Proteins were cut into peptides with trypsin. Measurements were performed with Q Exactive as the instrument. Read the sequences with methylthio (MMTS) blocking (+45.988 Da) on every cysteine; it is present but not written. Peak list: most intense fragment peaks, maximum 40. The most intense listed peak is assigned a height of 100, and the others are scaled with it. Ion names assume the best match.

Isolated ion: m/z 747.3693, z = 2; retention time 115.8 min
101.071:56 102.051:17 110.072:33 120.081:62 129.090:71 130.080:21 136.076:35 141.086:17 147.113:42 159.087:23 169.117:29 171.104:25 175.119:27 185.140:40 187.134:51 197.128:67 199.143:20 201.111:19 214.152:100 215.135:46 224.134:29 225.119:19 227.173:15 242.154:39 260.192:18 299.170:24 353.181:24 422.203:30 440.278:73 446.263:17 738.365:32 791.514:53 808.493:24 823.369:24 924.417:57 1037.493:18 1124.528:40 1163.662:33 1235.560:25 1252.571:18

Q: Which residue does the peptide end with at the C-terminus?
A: Residue: lysine (K).

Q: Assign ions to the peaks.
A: 214.15 a2; 924.42 y8; 101.07 a1; 147.11 y1; 1124.53 y10; 242.15 b2; 738.37 precursor-H2O++; 1235.56 y11-NH3; 823.37 y7; 353.18 b3-NH3; 225.12 b2-NH3; 260.19 y2; 1037.49 y9; 1252.57 y11; 446.26 y4

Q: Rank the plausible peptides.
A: QIQSLTCEVDALK [near certain]

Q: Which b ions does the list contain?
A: b2.